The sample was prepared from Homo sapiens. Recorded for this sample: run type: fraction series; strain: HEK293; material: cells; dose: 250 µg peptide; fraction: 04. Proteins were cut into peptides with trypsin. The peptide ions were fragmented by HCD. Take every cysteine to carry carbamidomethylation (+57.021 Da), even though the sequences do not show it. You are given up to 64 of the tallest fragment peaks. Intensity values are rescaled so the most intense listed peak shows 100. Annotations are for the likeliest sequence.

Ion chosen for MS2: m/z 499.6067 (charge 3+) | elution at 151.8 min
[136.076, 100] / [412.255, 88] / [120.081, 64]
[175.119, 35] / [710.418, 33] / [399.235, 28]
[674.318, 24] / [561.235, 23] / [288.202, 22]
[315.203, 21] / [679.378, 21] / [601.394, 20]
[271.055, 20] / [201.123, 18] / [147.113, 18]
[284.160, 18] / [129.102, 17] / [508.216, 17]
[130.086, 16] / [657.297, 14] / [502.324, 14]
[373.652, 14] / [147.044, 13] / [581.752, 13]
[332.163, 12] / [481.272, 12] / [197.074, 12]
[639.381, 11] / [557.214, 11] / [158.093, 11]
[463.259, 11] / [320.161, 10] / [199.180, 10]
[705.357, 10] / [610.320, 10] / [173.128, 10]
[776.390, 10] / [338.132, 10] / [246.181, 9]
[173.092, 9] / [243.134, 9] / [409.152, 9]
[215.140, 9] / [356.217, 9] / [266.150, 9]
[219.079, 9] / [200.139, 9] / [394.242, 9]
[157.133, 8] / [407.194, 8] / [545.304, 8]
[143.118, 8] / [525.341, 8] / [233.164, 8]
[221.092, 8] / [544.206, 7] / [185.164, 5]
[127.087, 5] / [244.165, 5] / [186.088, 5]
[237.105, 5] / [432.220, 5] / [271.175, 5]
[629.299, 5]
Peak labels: 147.113 -> y1, 315.203 -> y3, 412.255 -> y4, 525.341 -> y5, 639.381 -> y6, 710.418 -> y7, 219.079 -> b2, 332.163 -> b3, 561.235 -> b5, 674.318 -> b6, 129.102 -> y1-H2O, 130.086 -> y1-NH3, 200.139 -> y2-H2O, 201.123 -> y2-NH3, 394.242 -> y4-H2O, 544.206 -> b5-NH3, 610.320 -> b6-CH4SO, 657.297 -> b6-NH3, 266.150 -> int PPA
ID: M(+15.99)ALDNLLANLPPAK, 0.99
Elemental formula: C66H113N17O20S; Calculated monoisotopic mass: 1495.8069 Da; Precursor mass error: -5.7 ppm; Protein match: GTPase-activating protein and VPS9 domain-containing protein 1 (GAPVD1, Q14C86); Protein's organism: Homo sapiens; Precursor neutral mass: 1495.798 Da; Order taken from the database: M1-A2, D4-N5, P12-A13